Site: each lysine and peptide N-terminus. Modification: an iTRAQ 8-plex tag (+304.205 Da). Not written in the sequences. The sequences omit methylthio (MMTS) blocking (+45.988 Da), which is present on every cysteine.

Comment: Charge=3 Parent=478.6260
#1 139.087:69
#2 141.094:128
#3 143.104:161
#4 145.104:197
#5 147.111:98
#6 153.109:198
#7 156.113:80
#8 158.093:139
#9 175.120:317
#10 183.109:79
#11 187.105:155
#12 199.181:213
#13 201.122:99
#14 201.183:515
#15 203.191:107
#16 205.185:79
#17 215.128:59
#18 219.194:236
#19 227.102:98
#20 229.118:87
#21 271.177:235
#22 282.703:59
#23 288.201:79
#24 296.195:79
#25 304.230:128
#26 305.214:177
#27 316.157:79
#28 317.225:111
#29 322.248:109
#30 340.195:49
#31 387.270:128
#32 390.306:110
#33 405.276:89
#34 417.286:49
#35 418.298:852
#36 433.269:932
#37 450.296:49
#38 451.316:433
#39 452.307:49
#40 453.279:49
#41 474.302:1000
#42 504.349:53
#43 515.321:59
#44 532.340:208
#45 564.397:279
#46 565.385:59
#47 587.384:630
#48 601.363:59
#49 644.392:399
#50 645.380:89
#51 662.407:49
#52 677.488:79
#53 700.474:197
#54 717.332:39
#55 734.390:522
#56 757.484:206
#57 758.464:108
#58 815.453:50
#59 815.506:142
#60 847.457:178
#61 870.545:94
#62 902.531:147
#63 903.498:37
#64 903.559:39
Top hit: QVSDLISVLR (confidence 99%)
Mods: only the fixed ones; Elemental formula: C56[13C]7H112N17[15N]O19; Theoretical neutral mass: 1432.8556 Da; Precursor mass error: +0.4 ppm; Matched intensity: 47%; Protein's organism: Homo sapiens; Observed mass: 1432.856 Da
Annotation: {"y4": 474.302, "b1": 433.269, "y5": 587.384, "b4": 734.390, "y1": 175.120, "y2-17": 271.177, "b2": 532.340, "y6": 700.474, "intact tag": 305.214, "int. VS": 187.105, "y8": 902.531, "y7": 815.506, "y1-17": 158.093, "y3": 387.270, "int. IS": 201.122, "a1": 405.276, "int. DL": 229.118, "y2": 288.201, "b2-17": 515.321, "b3-18": 601.363, "a2": 504.349}

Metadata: Sample organism: Homo sapiens. Conditions of this sample: strain: Calu-3; material: cells. The protease here was trypsin. Data were collected on TripleTOF 5600.